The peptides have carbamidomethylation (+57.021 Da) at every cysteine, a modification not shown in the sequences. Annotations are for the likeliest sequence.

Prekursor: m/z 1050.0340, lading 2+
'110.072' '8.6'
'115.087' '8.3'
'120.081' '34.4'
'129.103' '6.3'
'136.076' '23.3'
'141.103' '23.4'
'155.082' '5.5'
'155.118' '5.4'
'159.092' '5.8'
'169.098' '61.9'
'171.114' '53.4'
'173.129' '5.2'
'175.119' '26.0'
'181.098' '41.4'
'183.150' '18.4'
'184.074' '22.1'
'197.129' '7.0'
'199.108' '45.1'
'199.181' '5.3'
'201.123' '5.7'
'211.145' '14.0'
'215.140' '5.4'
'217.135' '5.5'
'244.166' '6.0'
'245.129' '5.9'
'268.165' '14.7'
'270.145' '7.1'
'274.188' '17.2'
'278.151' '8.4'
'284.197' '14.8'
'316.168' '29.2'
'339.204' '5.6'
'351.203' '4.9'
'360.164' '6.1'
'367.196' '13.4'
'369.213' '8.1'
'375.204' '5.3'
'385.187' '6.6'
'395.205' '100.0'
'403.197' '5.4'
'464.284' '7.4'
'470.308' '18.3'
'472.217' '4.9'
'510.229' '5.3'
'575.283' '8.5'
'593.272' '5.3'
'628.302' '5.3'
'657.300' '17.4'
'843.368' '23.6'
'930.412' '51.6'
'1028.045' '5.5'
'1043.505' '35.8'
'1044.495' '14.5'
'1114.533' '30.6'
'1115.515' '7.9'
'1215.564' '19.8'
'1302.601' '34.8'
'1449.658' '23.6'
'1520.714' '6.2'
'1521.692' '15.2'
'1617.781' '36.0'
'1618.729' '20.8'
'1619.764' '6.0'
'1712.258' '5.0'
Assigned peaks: 175.12 is y1 +R; 395.21 is y3 +GY; 510.23 is y4 +D; 657.30 is y5 +F; 843.37 is y6 +W; 930.41 is y7 +S; 1043.51 is y8 +L; 1114.53 is y9 +A; 1215.56 is y10 +T; 1302.60 is y11 +S; 1449.66 is y12 +F; 1520.71 is y13 +A; 1617.78 is y14 +P; 171.11 is b2 +LG; 284.20 is b3 +L; 464.28 is b5-H2O; 141.10 is internal PA-CO; 169.10 is internal PA; 173.13 is internal LS-CO; 181.10 is internal PT-H2O; 183.15 is internal LP-CO; 199.11 is internal PT; 201.12 is internal LS; 211.15 is internal LP; 268.17 is internal GLP; 270.15 is internal TPA; 316.17 is internal PAF; 367.20 is internal PTPA; 369.21 is internal GLPT; 403.20 is internal PAFS; 575.28 is internal PAFSTA; 120.08 is imm(F); 136.08 is imm(Y); 159.09 is imm(W)
Proposed sequence: LGLPTPAFSTALSWFDGYR
Estimated confidence: 0.99
Elemental formula: C100H143N23O27; Monoisotopic mass: 2098.0524 Da; Bonds covered: 15 of 18; Source protein: 6-phosphogluconate dehydrogenase, decarboxylating (ppm-2, Q7SFZ4); Residues whose order the peaks leave open: L1-G2, P4-T5, G17-Y18

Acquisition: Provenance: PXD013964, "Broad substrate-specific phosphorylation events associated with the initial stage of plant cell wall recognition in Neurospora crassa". The sample was sourced from Neurospora crassa. The sample: strain: FGSC 2489; genotype: wild type; medium: Vogel's salts, pre-grown on 2% sucrose; treatment: cellobiose; dose: 0.5%; time: 2 minute. The protein sample was treated with trypsin for digestion. These spectra were measured on Q Exactive.